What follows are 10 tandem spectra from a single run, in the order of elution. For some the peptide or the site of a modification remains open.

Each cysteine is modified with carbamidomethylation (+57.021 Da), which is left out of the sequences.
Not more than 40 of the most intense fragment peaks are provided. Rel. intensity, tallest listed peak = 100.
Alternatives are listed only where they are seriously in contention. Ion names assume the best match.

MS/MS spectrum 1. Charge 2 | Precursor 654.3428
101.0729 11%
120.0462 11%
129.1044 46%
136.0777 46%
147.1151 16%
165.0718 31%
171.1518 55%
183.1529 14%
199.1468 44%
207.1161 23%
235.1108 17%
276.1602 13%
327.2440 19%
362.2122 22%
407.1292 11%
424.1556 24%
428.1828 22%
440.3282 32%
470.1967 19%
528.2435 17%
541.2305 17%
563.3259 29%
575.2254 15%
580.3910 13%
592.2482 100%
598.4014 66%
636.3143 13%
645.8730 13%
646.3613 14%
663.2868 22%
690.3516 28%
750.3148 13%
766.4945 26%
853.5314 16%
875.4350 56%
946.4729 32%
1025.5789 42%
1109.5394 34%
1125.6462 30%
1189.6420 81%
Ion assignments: 147.12 -> y1 +K, 690.35 -> y7, 875.44 -> y9 +GQ, 946.47 -> y10 +A, 1109.54 -> y11 +Y, 199.15 -> b2 +VV, 362.21 -> b3 +Y, 129.10 -> y1-H2O, 171.15 -> a2, 101.07 -> Imm-Q, 136.08 -> Imm-Y
Candidate peptides: {"VVYAGQGSNDVAK": 0.90}

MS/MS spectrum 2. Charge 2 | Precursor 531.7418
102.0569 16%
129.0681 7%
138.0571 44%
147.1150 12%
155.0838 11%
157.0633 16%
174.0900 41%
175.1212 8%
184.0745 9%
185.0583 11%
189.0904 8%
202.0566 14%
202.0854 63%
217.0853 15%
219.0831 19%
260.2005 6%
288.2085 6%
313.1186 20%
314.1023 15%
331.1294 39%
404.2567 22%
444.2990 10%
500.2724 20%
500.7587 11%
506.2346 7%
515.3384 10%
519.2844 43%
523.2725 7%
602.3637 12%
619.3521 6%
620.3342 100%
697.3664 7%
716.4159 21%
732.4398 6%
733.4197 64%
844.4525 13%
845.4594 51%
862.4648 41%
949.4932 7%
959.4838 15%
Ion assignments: 147.12 -> y1 +K, 219.08 -> b2 +MS
Candidate peptides: {"MSM[Oxidation]AGFTSSK": 0.60}

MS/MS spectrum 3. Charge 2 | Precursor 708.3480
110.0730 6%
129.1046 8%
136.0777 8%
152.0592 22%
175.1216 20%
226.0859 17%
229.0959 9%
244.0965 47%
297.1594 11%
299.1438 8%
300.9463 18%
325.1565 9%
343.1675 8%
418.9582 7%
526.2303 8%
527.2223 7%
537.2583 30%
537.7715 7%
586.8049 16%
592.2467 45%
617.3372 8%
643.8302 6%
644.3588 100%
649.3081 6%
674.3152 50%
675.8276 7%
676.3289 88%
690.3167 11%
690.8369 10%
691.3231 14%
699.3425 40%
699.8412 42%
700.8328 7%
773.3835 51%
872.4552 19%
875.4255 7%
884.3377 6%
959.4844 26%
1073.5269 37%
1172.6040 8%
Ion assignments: 175.12 -> y1 +R, 537.26 -> y4 +CTT, 674.32 -> y5 +H, 773.38 -> y6 +V, 872.46 -> y7 +V, 959.48 -> y8 +S, 1073.53 -> y9 +N, 1172.60 -> y10 +V, 586.80 -> y10++, 643.83 -> y11++ +N, 244.10 -> b2 +EN, 343.17 -> b3 +V, 226.09 -> b2-H2O, 325.16 -> b3-H2O, 526.23 -> b5-H2O, 527.22 -> b5-NH3, 699.34 -> parent-H2O++, 699.84 -> parent-NH3++, 110.07 -> Imm-H
Candidate peptides: {"ENVNSVVHCTTR": 0.99}

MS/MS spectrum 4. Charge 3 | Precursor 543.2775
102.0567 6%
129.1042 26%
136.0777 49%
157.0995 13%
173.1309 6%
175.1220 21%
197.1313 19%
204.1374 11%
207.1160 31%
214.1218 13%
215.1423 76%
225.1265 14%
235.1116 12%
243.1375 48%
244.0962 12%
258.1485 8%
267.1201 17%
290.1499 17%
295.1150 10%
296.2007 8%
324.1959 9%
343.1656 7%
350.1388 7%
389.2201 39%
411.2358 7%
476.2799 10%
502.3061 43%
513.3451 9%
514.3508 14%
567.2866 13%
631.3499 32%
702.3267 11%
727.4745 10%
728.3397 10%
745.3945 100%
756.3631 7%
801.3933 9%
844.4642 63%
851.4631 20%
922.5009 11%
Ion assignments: 175.12 -> y1 +R, 702.33 -> y6, 801.39 -> y7 +V, 157.10 -> b2 +GV, 235.11 -> y4-NH3++, 567.29 -> b6-H2O, 129.10 -> a2, 258.15 -> a3
Candidate peptides: {"GVEIADELVESSHSR": 0.90}

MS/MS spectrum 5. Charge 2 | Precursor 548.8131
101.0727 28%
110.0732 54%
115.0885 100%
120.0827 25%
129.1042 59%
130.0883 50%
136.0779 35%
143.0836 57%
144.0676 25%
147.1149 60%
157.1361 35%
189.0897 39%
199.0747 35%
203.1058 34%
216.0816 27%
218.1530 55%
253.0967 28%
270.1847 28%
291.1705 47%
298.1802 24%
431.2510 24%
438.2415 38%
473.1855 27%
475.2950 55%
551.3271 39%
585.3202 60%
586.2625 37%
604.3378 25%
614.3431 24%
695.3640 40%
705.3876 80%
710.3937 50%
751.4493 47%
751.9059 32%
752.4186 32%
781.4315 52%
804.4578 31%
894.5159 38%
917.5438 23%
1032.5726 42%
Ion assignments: 710.39 -> y6, 781.43 -> y7 +A, 894.52 -> y8 +L, 203.11 -> b2 +TT, 298.18 -> b3-H2O, 120.08 -> Imm-F
Candidate peptides: {"TTLASTFISR": 0.90}

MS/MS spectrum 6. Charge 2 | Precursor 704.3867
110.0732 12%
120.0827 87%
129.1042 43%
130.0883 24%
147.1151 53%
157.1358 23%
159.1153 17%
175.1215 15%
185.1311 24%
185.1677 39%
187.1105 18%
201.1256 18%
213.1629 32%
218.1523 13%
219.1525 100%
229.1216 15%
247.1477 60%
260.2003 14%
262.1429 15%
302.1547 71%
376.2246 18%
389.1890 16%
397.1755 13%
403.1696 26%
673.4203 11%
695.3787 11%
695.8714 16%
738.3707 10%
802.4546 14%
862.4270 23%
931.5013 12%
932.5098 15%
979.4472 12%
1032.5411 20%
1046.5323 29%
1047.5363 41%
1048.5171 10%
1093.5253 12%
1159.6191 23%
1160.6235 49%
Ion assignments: 147.12 -> y1 +K, 218.15 -> y2 +A, 376.22 -> y4 +AS, 1032.54 -> b9, 130.09 -> y1-NH3, 201.13 -> y2-NH3, 695.38 -> parent-H2O++, 695.87 -> parent-NH3++, 120.08 -> Imm-F
Candidate peptides: {"RGVWIFGTDASAK": 0.90}

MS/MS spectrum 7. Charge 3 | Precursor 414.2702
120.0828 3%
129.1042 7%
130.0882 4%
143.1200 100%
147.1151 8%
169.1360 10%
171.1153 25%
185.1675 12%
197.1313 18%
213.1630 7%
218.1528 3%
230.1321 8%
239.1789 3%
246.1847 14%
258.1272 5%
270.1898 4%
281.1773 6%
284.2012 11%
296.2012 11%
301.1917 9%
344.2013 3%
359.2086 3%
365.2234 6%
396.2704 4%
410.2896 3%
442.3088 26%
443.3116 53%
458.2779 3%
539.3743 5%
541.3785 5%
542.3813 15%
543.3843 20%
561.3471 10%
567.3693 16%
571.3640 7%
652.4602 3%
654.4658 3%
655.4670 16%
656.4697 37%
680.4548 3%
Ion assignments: 147.12 -> y1 +K, 218.15 -> y2 +A, 365.22 -> y3 +F, 561.35 -> y5 +PV, 281.18 -> y5++, 567.37 -> b5, 680.45 -> b6 +I, 129.10 -> y1-H2O, 130.09 -> y1-NH3, 539.37 -> a5, 652.46 -> a6, 120.08 -> Imm-F
Candidate peptides: {"ISRPLIPVFAK": 0.90}

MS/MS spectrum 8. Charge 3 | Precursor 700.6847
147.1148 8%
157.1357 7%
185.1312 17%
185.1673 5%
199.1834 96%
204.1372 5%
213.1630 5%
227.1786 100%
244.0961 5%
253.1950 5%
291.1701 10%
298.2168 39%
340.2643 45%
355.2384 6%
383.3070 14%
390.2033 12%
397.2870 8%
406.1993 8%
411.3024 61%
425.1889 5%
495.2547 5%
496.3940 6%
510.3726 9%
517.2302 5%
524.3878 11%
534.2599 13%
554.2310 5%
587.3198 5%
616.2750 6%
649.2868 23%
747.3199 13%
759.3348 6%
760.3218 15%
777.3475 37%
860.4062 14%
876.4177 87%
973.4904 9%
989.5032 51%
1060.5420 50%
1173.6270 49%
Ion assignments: 147.11 -> y1 +K, 616.28 -> b5, 747.32 -> b6 +M, 860.41 -> b7 +L, 973.49 -> b8 +L
Candidate peptides: {"DRDTQMLLQQETM[Oxidation]ALYK": 0.90}
Likely also present: LILAIVQDQDSGK (2+), giving 204.14 -> y2, 227.18 -> b2, 291.17 -> y3, 340.26 -> b3, 406.20 -> y4, 411.30 -> b4, 524.39 -> b5, 534.26 -> y5, 649.29 -> y6, 777.35 -> y7, 876.42 -> y8, 989.50 -> y9, 1060.54 -> y10, 1173.63 -> y11

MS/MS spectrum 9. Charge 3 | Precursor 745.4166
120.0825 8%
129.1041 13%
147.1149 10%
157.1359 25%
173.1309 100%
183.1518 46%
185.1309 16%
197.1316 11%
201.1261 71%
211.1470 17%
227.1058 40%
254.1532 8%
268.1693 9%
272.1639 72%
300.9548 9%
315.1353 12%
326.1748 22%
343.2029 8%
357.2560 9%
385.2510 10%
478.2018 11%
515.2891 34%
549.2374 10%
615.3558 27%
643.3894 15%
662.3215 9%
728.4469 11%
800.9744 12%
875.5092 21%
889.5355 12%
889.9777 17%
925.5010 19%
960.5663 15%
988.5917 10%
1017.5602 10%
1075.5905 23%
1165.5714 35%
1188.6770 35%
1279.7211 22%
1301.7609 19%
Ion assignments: 147.11 -> y1 +K, 515.29 -> y5, 643.39 -> y6 +K, 889.54 -> y8 +FV, 960.57 -> y9 +A, 1075.59 -> y10 +D, 1188.68 -> y11 +I, 1301.76 -> y12 +I, 889.98 -> y17++, 925.50 -> y18++ +A, 1017.56 -> y20++ +AI, 201.13 -> b2 +TV, 272.16 -> b3 +A, 385.25 -> b4 +I, 129.10 -> y1-H2O, 254.15 -> b3-H2O, 173.13 -> a2, 357.26 -> a4, 157.14 -> internal AI-CO, 185.13 -> internal AI, 315.14 -> internal AGAD, 120.08 -> Imm-F
Candidate peptides: {"TVAIAGADAYIIDAFVKPAAEK": 0.99}

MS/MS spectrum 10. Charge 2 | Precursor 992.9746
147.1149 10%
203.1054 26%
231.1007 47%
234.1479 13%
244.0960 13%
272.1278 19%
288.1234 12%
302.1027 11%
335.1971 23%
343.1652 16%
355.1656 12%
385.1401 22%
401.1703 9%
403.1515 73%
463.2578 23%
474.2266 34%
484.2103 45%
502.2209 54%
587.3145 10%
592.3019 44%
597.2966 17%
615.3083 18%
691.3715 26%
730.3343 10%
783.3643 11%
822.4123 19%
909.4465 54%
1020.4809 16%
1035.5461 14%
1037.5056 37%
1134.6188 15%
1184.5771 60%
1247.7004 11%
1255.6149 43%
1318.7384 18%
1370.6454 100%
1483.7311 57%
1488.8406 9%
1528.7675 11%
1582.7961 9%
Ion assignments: 147.11 -> y1 +K, 234.15 -> y2 +S, 335.20 -> y3 +T, 463.26 -> y4 +Q, 592.30 -> y5 +E, 691.37 -> y6 +V, 822.41 -> y7 +M, 909.45 -> y8 +S, 1037.51 -> y9 +Q, 1184.58 -> y10 +F, 1255.61 -> y11 +A, 1370.65 -> y12 +D, 1483.73 -> y13 +I, 1582.80 -> y14 +V, 231.10 -> b2 +TE, 288.12 -> b3 +G, 403.15 -> b4 +D, 502.22 -> b5 +V, 615.31 -> b6 +I, 730.33 -> b7 +D, 1020.48 -> y9-NH3, 385.14 -> b4-H2O, 484.21 -> b5-H2O, 597.30 -> b6-H2O, 783.36 -> b8-H2O, 203.11 -> a2, 474.23 -> a5, 587.31 -> a6, 272.13 -> internal GDV, 302.10 -> internal EGD, 401.17 -> internal EGDV
Candidate peptides: {"TEGDVIDAFQSMVEQTSK": 0.99}

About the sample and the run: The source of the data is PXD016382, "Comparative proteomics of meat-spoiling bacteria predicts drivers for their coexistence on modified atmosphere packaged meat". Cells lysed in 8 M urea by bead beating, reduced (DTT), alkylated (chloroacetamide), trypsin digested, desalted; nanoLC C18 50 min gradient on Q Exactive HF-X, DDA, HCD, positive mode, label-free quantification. Sample conditions: material: bacterial cells; medium: meat simulation medium; time: exponential growth phase. Proteins were proteolysed with trypsin. Acquisition: HCD on Q Exactive HF-X.